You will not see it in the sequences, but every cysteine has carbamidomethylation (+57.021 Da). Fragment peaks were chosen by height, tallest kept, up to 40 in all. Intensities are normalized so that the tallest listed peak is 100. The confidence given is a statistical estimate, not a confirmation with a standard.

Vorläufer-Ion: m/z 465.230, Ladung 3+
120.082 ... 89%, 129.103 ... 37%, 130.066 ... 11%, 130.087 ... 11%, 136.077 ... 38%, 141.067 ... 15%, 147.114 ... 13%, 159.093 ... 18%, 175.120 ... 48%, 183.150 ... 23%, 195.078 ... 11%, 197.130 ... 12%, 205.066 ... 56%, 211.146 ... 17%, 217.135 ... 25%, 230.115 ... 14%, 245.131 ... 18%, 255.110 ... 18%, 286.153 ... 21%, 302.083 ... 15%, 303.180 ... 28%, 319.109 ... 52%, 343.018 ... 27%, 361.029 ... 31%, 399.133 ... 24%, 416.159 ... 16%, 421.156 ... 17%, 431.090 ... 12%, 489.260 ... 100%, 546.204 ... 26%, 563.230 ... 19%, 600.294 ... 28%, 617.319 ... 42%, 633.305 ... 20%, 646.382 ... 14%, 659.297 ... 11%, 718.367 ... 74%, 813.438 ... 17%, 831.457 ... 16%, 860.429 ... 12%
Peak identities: 175.120 (y1 +R), 303.180 (y2 +Q), 489.260 (y3 +W), 245.131 (y3++), 617.319 (y4 +Q), 718.367 (y5 +T), 831.457 (y6 +L), 205.066 (b2 +M[+15.9949]G), 319.109 (b3 +N), 416.159 (b4 +P), 563.230 (b5 +F), 286.153 (y2-NH3), 600.294 (y4-NH3), 813.438 (y6-H2O), 141.067 (b2-CH4SO), 255.110 (b3-CH4SO), 302.083 (b3-NH3), 399.133 (b4-NH3), 546.204 (b5-NH3), 230.115 (int TQ), 120.082 (Imm-F), 159.093 (Imm-W)
Top hit: M[+15.9949]GNPFLTQWQR
Estimated confidence: almost certain, 99%
PTMs: oxidation on M1; Chemical formula: C62H92N18O17S; Share of listed intensity explained: 69%; Bonds covered: 9 of 10; Organism: Homo sapiens; Residues the ladder does not order: M1-G2

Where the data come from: The material is from Homo sapiens. The digest was prepared with trypsin. MS/MS fragmentation: HCD.